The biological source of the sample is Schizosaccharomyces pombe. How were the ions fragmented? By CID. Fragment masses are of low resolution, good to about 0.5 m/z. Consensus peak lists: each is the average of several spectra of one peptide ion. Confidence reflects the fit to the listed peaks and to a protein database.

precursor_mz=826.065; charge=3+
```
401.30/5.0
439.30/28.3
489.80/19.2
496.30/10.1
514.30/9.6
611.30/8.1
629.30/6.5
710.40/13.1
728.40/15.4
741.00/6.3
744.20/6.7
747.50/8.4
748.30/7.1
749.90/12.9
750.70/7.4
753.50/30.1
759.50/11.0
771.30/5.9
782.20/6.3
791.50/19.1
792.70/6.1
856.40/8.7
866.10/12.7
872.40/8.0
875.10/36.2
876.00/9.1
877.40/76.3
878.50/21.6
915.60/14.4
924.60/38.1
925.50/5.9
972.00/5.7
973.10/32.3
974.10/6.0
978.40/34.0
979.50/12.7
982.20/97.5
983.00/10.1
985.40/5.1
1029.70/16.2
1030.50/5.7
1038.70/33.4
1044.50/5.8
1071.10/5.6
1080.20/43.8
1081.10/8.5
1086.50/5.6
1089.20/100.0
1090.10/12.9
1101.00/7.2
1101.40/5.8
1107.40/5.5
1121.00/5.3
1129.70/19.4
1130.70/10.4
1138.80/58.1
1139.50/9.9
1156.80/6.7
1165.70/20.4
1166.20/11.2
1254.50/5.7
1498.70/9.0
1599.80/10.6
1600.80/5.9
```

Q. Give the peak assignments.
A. b4+ (401.30) | y7++ (439.30) | y8++ (489.80) | b5-H2O+ (496.30) | b5+ (514.30) | b6-H2O+ (611.30) | b6+ (629.30) | b7-H2O+ (710.40) | b7+ (728.40) | b13-H2O++ (741.00) | b13++ (749.90) | y12-H2O++ or y19-H2O+++ (753.50) | y19+++ (759.50) | b8+ (856.40) | y14-H2O++ (866.10) | y14++ (875.10) | y7+ (877.40) | y7+ M+1 (878.50) | y15-H2O++ (915.60) | y15++ (924.60) | y16-H2O++ (973.10) | y8+ (978.40) | y8+ M+1 (979.50) | y16++ (982.20) | y17-H2O++ (1029.70) | y17++ (1038.70) | b18++ (1044.50) | y18-H2O++ (1080.20) | y18++ (1089.20) | b19++ (1101.00) | y9+ (1107.40) | y19-H2O++ (1129.70) | y19++ (1138.80) | b10+ (1139.50) | b20++ (1165.70) | b11+ (1254.50) | b13+ (1498.70) | b14+ (1599.80) | b14+ M+1 (1600.80)

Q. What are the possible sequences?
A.
1. SLVTLDVKPWDDETPM(ox)DELEK	confident

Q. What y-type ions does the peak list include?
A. y7, y8, y9, y14, y15, y16, y17, y18 and y19.